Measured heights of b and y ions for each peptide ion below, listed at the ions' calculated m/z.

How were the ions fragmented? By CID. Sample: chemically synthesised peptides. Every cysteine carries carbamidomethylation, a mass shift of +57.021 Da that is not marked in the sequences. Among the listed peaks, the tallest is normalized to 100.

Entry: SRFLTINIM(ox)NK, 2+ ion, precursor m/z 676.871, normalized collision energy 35
718.4246 / 100% b6 | 945.5516 / 100% b8 | 635.3181 / 83% y5 | 832.4676 / 83% b7 | 1092.5870 / 67% b9 |
408.1911 / 50% y3 | 261.1557 / 33% y2 | 504.2929 / 33% b4 | 605.3406 / 33% b5 | 849.4499 / 33% y7 |
1109.6023 / 33% y9 | 1206.6300 / 33% b10 | 244.1404 / 17% b2 | 391.2088 / 17% b3 | 521.2752 / 17% y4 |
748.4022 / 17% y6

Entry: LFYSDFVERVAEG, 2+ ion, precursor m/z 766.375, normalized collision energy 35
728.8590 / 100% b12²⁺ | 1327.6681 / 38% b11 | 636.2988 / 33% y11²⁺ | 664.3377 / 33% b11²⁺ | 1256.6310 / 25% b10 |
1271.5902 / 24% y11 | 709.8329 / 23% y12²⁺ | 628.8192 / 21% b10²⁺ | 531.2885 / 18% y5 | 660.3311 / 17% y6 |
579.2849 / 16% b9²⁺ | 1157.5626 / 15% b9 | 626.2820 / 11% b5 | 872.4189 / 11% b7 | 1001.4615 / 11% b8 |
1021.4949 / 10% y9 | 906.4680 / 8% y8 | 1108.5270 / 8% y10 | 276.1190 / 6% y3 | 759.3995 / 6% y7 |
511.2551 / 5% b4 | 261.1598 / 4% b2 | 424.2231 / 4% b3 | 375.1874 / 3% y4 | 453.7376 / 3% y8²⁺ |
554.7671 / 3% y10²⁺ | 773.3505 / 3% b6

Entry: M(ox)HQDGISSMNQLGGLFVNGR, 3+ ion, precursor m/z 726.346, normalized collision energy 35
819.4471 / 100% y8 | 679.7950 / 77% b12²⁺ | 592.3202 / 49% y5 | 793.3585 / 45% b15²⁺ | 623.2530 / 41% b11²⁺ |
708.3057 / 41% b13²⁺ | 932.5312 / 40% y9 | 445.2518 / 28% y4 | 762.4257 / 27% y7 | 705.4042 / 25% y6 |
916.4269 / 24% b17²⁺ | 866.8927 / 23% b16²⁺ | 796.9143 / 21% y15²⁺ | 698.2927 / 20% b6 | 346.1833 / 18% y3 |
973.4484 / 17% b18²⁺ | 785.3246 / 10% b7 | 653.3403 / 7% y12²⁺ | 1003.3972 / 7% b9 | 696.8563 / 6% y13²⁺ |
740.3723 / 6% y14²⁺ | 559.2237 / 5% b10²⁺ | 587.8200 / 5% y11²⁺ | 1001.9591 / 4% b19²⁺ | 1015.4973 / 4% y19²⁺ |
1117.4401 / 4% b10 | 1174.6327 / 4% y11 | 232.1404 / 3% y2 | 410.2272 / 3% y8²⁺ | 466.7693 / 3% y9²⁺ |
882.9385 / 3% y17²⁺ | 946.9678 / 3% y18²⁺ | 1060.5898 / 3% y10 | 1245.4987 / 3% b11 | 1305.6732 / 3% y12 |
296.6637 / 2% y5²⁺ | 502.2022 / 2% b9²⁺ | 528.1871 / 2% b4 | 530.7985 / 2% y10²⁺ | 585.2086 / 2% b5 |
264.5972 / 1% b4²⁺ | 393.1660 / 1% b7²⁺ | 436.6820 / 1% b8²⁺

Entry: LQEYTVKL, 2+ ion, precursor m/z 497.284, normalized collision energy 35
752.4189 / 100% y6 | 242.1499 / 34% b2 | 734.3719 / 31% b6 | 623.3763 / 17% y5 | 260.1969 / 16% y2 |
431.7371 / 13% b7²⁺ | 440.7424 / 13% y7²⁺ | 371.1925 / 9% b3 | 460.3130 / 9% y4 | 862.4669 / 9% b7 |
880.4775 / 7% y7 | 359.2653 / 5% y3 | 534.2559 / 5% b4 | 635.3035 / 2% b5

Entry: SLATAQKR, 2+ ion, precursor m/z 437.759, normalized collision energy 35
337.7008 / 100% y6²⁺ | 674.3944 / 76% y6 | 603.3573 / 48% y5 | 201.1234 / 35% b2 | 502.3096 / 30% y4 |
431.2725 / 21% y3 | 394.2429 / 17% y7²⁺ | 302.1823 / 15% y5²⁺ | 175.1190 / 11% y1 | 272.1605 / 11% b3 |
303.2139 / 7% y2 | 373.2082 / 6% b4 | 251.6584 / 2% y4²⁺ | 444.2453 / 2% b5 | 700.3988 / 2% b7 |
572.3038 / 1% b6

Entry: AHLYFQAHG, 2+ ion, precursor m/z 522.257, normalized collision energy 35
835.4097 / 100% y7 | 209.1033 / 68% b2 | 722.3256 / 66% y6 | 322.1874 / 49% b3 | 485.2507 / 48% b4 |
486.7379 / 31% y8²⁺ | 559.2623 / 21% y5 | 831.4148 / 13% b7 | 760.3777 / 10% b6 | 213.0982 / 8% y2 |
412.1939 / 8% y4 | 284.1353 / 5% y3 | 632.3191 / 5% b5 | 380.6925 / 3% b6²⁺ | 243.1290 / 1% b4²⁺

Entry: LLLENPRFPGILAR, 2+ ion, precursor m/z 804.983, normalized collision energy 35
570.8354 / 100% y10²⁺ | 626.3984 / 88% y6 | 773.4669 / 85% y7 | 513.8140 / 68% y9²⁺ | 1434.8468 / 57% b13 |
836.4988 / 38% b7 | 1250.7256 / 24% b11 | 691.8988 / 23% y12²⁺ | 983.5673 / 23% b8 | 1363.8097 / 17% b12 |
1137.6415 / 12% b10 | 748.4408 / 11% y13²⁺ | 340.2595 / 10% b3 | 359.2401 / 9% y3 | 635.3568 / 9% y11²⁺ |
1080.6200 / 9% b9 | 529.3456 / 7% y5 | 583.3450 / 7% b5 | 465.2876 / 6% y8²⁺ | 569.3244 / 6% b10²⁺ |
469.3021 / 5% b4 | 472.3242 / 5% y4 | 625.8664 / 5% b11²⁺ | 1026.6207 / 5% y9 | 387.2371 / 4% y7²⁺ |
682.4084 / 4% b12²⁺ | 929.5679 / 4% y8 | 227.1754 / 2% b2 | 246.1561 / 2% y2 | 680.3978 / 2% b6 |
717.9270 / 2% b13²⁺ | 1140.6637 / 2% y10 | 1269.7062 / 1% y11

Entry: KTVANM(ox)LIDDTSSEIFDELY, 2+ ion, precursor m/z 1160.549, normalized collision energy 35
1070.0117 / 100% b19²⁺ | 887.5019 / 64% b8 | 1634.7942 / 63% b15 | 1013.4697 / 59% b18²⁺ | 1521.7101 / 31% b14 |
1117.5558 / 30% b10 | 1002.5289 / 29% b9 | 1781.8625 / 27% b16 | 1218.6035 / 25% b11 | 1305.6355 / 23% b12 |
774.4178 / 20% b7 | 948.9484 / 19% b17²⁺ | 1433.5955 / 19% y12 | 1546.6796 / 16% y13 | 686.3032 / 14% y5 |
1102.4939 / 14% y9 | 1392.6675 / 14% b13 | 661.3338 / 13% b6 | 891.4349 / 12% b16²⁺ | 761.3587 / 11% b14²⁺ |
799.3873 / 10% y6 | 1015.4619 / 9% y8 | 817.9008 / 8% b15²⁺ | 1659.7635 / 8% y14 | 1896.8895 / 7% b17 |
928.4299 / 6% y7 | 1203.5416 / 6% y10 | 1318.5685 / 6% y11 | 539.2347 / 5% y4 | 696.8374 / 5% b13²⁺ |
1920.8419 / 5% y16 | 1991.8790 / 5% y17 | 400.2554 / 3% b4 | 514.2984 / 3% b5 | 559.2816 / 3% b10²⁺ |
329.2183 / 2% b3 | 653.3214 / 2% b12²⁺ | 1806.7990 / 2% y15 | 424.2078 / 1% y3

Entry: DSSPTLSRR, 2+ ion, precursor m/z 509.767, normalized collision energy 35
452.2540 / 100% y8²⁺ | 365.2219 / 7% y6²⁺ | 175.1190 / 3% y1 | 408.7379 / 3% y7²⁺ | 488.1987 / 2% b5 |
729.4366 / 2% y6 | 844.4159 / 2% b8

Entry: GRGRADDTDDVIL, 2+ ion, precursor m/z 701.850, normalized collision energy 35
530.2261 / 100% b10²⁺ | 472.7127 / 45% b9²⁺ | 636.3024 / 31% b12²⁺ | 579.7603 / 24% b11²⁺ | 364.6754 / 19% b7²⁺ |
613.3165 / 12% b6 | 307.1619 / 10% b6²⁺ | 728.3434 / 10% b7 | 427.2524 / 3% b4 | 673.3389 / 3% y12²⁺ |
675.3560 / 3% y6 | 498.2896 / 2% b5 | 595.2884 / 2% y11²⁺ | 1189.5696 / 2% y11 | 271.1513 / 1% b3 |
415.1992 / 1% b8²⁺ | 944.4180 / 1% b9

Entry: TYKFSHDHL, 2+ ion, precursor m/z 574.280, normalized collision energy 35
508.7329 / 100% b8²⁺ | 755.3471 / 71% y6 | 442.2247 / 64% y7²⁺ | 883.4421 / 39% y7 | 608.2787 / 30% y5 |
879.3995 / 30% b7 | 540.2817 / 25% b4 | 269.1608 / 20% y2 | 521.2466 / 13% y4 | 384.1878 / 10% y3 |
523.7563 / 8% y8²⁺ | 764.3726 / 8% b6 | 265.1183 / 7% b2 | 393.2133 / 7% b3 | 627.3137 / 7% b5